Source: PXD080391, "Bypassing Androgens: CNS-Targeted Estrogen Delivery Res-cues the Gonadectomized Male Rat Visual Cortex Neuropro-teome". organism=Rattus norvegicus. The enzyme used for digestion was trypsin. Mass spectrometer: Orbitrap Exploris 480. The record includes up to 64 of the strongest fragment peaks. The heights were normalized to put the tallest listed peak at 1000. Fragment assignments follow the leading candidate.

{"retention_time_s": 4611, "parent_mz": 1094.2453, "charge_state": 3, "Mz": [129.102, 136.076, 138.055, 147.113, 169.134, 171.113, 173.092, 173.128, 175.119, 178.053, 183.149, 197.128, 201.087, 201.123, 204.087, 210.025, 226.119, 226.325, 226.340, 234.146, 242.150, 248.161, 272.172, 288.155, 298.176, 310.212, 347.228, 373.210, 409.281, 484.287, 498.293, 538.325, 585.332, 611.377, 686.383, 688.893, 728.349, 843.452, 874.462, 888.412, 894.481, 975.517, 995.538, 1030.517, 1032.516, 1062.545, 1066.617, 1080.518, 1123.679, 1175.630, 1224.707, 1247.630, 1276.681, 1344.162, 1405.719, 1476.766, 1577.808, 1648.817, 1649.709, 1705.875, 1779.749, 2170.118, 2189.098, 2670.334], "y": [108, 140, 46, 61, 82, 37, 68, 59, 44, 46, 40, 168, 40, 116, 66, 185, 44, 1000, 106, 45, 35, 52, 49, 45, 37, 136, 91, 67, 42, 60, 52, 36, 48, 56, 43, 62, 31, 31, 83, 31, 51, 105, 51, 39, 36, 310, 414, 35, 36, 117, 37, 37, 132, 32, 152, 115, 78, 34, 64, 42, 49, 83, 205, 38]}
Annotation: 147.113 -> y1 +K | 248.161 -> y2 +T | 347.228 -> y3 +V | 484.287 -> y4 +H | 585.332 -> y5 +T | 686.383 -> y6 +T | 874.462 -> y8 +ST | 975.517 -> y9 +T | 1062.545 -> y10 +S | 1175.630 -> y11 +L | 1276.681 -> y12 +T | 1405.719 -> y13 +E | 1476.766 -> y14 +A | 1577.808 -> y15 +T | 1648.817 -> y16 +A | 1705.875 -> y17 +G | 2670.334 -> y26 | 201.123 -> b2 +SL | 288.155 -> b3 +S | 498.293 -> b5 +PI | 611.377 -> b6 +I | 1123.679 -> b11 | 1224.707 -> b12 +T | 129.102 -> y1-18 | 894.481 -> b9-17 | 843.452 -> b17-18(2+) | 173.128 -> a2 | 298.176 -> internal LSP | 136.076 -> imm Y
Candidate: SLSPIIGKDVLTSTYGATAETLSTSTTTHVTK
Certainty: 99%
Modified residues: none
Calculated mass: 3279.7086 Da
Precursor error: +1.7 ppm
Intensity explained: 40%
Bonds covered: 22 of 31
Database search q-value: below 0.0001
From protein: Band 4.1-like protein 1 (Epb41l1, Q9WTP0)
Position in protein: 780-811
Taxon: Rattus norvegicus
Neutral mass: 3279.714 Da